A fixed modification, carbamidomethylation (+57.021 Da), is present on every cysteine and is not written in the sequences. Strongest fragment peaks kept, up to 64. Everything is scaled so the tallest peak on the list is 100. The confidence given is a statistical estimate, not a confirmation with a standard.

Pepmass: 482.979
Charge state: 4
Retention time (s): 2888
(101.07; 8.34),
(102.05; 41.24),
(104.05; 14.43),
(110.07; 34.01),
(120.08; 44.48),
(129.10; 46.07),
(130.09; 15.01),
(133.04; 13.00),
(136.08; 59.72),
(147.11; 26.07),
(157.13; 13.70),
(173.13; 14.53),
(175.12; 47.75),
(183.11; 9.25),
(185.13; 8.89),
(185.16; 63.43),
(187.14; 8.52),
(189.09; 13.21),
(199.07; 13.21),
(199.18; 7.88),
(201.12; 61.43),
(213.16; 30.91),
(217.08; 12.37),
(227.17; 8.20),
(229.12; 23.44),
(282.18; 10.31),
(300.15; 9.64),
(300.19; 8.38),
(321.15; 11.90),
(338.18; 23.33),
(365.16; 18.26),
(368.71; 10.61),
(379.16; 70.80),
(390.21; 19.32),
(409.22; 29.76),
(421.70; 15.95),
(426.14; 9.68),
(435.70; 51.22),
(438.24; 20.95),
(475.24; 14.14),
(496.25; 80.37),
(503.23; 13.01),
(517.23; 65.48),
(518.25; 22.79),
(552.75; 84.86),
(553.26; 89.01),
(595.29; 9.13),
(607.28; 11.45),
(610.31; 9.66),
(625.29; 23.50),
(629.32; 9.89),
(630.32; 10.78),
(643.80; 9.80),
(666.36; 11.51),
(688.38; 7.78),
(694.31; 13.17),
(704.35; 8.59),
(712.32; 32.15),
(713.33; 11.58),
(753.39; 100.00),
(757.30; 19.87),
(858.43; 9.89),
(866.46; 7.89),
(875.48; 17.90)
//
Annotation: 175.12 y1 +R, 338.18 y2 +Y, 409.22 y3 +A, 496.25 y4 +S, 625.29 y5 +E, 712.32 y6 +S, 426.14 b3 +(+27.99)-HEM, 757.30 b6 +PPH, 379.16 b6++, 435.70 b7++ +I, 517.23 b8++ +Y, 552.75 b9++ +A, 321.15 y2-NH3, 607.28 y5-H2O, 694.31 y6-H2O, 643.80 b11-H2O++, 157.13 int. AI-CO, 173.13 int. IS-CO, 183.11 int. IS-H2O, 185.13 int. AI, 189.09 int. SE-CO, 199.07 int. SE-H2O, 201.12 int. IS, 217.08 int. SE, 102.05 Imm-E, 104.05 Imm-M, 110.07 Imm-H, 136.08 Imm-Y
Match: (+27.99)-HEMPPHIYAISESAYR - strong
Modifications: formylation on the N-terminus | Order not shown by the fragments: H1-M3, P4-H6

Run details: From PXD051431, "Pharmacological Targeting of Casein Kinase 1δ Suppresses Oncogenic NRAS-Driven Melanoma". Source species: Homo sapiens. The proteins had been digested by trypsin. Spectra from Q Exactive, fragmentation method HCD.